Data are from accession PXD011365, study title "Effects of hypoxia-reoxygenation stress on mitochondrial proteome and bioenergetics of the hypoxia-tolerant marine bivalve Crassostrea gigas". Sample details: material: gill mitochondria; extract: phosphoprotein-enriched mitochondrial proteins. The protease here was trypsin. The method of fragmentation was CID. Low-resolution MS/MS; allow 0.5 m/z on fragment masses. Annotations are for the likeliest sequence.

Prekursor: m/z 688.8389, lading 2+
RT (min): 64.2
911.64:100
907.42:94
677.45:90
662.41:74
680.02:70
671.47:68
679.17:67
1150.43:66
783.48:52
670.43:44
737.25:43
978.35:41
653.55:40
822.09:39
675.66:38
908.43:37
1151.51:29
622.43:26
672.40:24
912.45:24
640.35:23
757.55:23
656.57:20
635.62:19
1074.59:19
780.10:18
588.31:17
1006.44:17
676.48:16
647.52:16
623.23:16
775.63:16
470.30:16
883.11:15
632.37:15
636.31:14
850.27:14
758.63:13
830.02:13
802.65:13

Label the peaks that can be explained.
470.30 [b5] | 622.43 [y5 or b7-H2O] | 632.37 [y12++] | 640.35 [b7] | 680.02 [p-H2O++] | 737.25 [y6] | 850.27 [y7] | 907.42 [y8] | 908.43 [y8 isotope] | 1006.44 [y9] | 1150.43 [y11] | 1151.51 [y11 isotope]

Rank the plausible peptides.
IIGSVGIDC(cam)EADK
Match confidence: 99%
Competing matches: none found

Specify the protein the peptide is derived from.
Large ribosomal subunit protein P2 (CGI_10015200, K1QVV8), residues 74 to 86; the same sequence is also encoded elsewhere (other genes: 2).

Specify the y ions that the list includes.
y6, y7, y8, y9, y11 and y12.